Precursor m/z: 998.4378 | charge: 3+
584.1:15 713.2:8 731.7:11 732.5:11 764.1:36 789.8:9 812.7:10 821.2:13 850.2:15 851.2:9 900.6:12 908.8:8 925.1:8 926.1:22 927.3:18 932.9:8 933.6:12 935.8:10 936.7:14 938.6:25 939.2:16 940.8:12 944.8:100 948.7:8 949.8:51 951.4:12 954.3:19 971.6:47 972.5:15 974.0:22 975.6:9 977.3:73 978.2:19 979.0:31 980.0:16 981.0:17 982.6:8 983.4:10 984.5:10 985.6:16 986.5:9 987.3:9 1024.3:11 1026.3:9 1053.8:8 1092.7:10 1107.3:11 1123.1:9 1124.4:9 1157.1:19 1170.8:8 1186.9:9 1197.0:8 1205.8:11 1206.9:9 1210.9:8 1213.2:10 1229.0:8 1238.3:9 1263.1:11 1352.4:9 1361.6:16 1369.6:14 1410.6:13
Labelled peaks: {"584.1": "y4", "713.2": "y5 +E", "850.2": "y6 +H", "1107.3": "y8 +EQ", "764.1": "y12^2+", "935.8": "y16^2+", "985.6": "y17^2+ +V", "1213.2": "y21^2+", "1024.3": "b7", "1369.6": "b12-H3PO4", "821.2": "y13^2+ or b15-H3PO4^2+", "1352.4": "b22^2+ or b11", "851.2": "y6 M+1"}
Ranking:
#1 (+229.16)-TAS(+79.97)NIIDVSAADSQGM(+15.99)EQHEYMDR | likely, 65%
#2 (+229.16)-T(+79.97)ASNIIDVSAADSQGM(+15.99)EQHEYMDR | long shot, 25%
#3 (+229.16)-TASNIIDVS(+79.97)AADSQGM(+15.99)EQHEYMDR | long shot, 10%
Taxon: Mus musculus

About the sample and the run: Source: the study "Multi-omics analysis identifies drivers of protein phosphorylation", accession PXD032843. The sample material stems from Mus musculus. The protease here was trypsin. Fragmentation by CID. The fragment scans are low resolution (about ±0.5 m/z).